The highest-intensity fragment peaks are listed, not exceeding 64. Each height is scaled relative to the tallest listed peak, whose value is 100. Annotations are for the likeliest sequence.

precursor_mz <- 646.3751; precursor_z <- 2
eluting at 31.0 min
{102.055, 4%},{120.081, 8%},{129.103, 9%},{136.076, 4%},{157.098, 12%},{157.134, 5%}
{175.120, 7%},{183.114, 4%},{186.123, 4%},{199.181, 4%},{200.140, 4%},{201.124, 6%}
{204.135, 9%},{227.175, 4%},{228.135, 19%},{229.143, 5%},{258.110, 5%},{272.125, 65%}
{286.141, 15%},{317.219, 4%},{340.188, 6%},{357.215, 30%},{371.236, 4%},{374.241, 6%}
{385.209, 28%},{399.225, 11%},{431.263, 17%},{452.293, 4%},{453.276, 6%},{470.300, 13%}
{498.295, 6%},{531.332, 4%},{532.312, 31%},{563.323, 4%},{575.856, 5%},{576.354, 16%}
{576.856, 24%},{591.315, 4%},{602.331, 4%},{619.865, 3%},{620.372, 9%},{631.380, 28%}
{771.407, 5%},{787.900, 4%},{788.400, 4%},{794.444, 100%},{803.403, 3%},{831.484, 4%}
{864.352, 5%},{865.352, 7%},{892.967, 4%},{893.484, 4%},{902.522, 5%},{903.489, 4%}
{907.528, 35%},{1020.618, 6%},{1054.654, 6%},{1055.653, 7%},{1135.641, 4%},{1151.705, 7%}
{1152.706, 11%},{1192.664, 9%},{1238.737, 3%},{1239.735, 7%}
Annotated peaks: 129.103 (a2) | 136.076 (imm Y) | 157.098 (b2) | 183.114 (internal VT-H2O) | 186.123 (y2-H2O) | 199.181 (internal LI-CO) | 201.124 (internal VT) | 204.135 (y2) | 227.175 (internal LI) | 228.135 (internal GGL) | 272.125 (b3) | 286.141 (internal GDL) | 317.219 (y3) | 357.215 (y4-NH3) | 374.241 (y4) | 385.209 (b4) | 399.225 (internal GDLI) | 431.263 (y5) | 470.300 (a5) | 498.295 (b5) | 532.312 (y6) | 631.380 (y7) | 794.444 (y8) | 907.528 (y9) | 1020.618 (y10) | 1135.641 (y11) | 1192.664 (y12)
Call: VGDLIYVTGGLGK - 0.90
PTMs: none
Molecular formula: C59H98N14O18
Precursor mass error: +13.4 ppm
Intensity explained: 69%
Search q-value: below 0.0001
Measured neutral mass: 1290.736 Da
Stretches of unproven order: G12-K13

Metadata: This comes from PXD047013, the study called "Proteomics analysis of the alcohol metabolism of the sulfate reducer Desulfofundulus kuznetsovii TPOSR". Species of origin: Desulfofundulus sp. TPOSR. The sample: strain: TPOSR (DSM 110707); genome: GCF_011393055.1; material: cells; treatment: lactate (20 mM) as electron donor; time: mid-exponential phase. Cleavage enzyme: trypsin. Instrument used: Orbitrap Exploris 480. Fragmentation used: HCD.